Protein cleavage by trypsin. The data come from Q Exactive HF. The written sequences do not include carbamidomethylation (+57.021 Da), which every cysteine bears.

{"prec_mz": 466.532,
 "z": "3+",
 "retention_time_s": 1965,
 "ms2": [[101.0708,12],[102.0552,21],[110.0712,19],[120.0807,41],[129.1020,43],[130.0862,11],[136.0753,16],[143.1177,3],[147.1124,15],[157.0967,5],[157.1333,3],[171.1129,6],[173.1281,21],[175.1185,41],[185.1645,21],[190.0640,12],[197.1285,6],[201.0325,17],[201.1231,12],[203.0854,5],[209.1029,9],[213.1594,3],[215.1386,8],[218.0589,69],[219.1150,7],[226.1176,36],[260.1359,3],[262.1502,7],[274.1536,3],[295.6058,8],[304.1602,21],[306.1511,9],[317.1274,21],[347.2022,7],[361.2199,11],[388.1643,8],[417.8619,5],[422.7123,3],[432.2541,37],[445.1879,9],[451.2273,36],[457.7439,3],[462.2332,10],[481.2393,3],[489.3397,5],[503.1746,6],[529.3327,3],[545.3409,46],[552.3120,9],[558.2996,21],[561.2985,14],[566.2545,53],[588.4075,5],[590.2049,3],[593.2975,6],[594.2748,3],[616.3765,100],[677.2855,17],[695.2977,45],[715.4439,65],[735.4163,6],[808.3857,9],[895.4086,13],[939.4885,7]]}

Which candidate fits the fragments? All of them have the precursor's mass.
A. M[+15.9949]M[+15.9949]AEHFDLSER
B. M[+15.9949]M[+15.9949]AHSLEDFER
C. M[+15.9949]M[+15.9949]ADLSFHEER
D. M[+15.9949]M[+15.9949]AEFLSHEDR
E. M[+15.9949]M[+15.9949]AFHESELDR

Result: B, M[+15.9949]M[+15.9949]AHSLEDFER. How many b and y ions does each candidate match? 2 for A, 11 for B, 2 for C, 1 for D and 1 for E.

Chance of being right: 99%
Labelled peaks:
| m/z | ion |
|---|---|
| 102.0552 | E immonium |
| 110.0712 | H immonium |
| 120.0807 | F immonium |
| 175.1185 | y1 |
| 226.1176 | y3(2+) |
| 295.6058 | b5(2+) |
| 304.1602 | y2 |
| 451.2273 | y3 |
| 503.1746 | b4 |
| 566.2545 | y4 |
| 590.2049 | b5 |
| 677.2855 | y5-H2O |
| 695.2977 | y5 |
| 808.3857 | y6 |
| 895.4086 | y7 |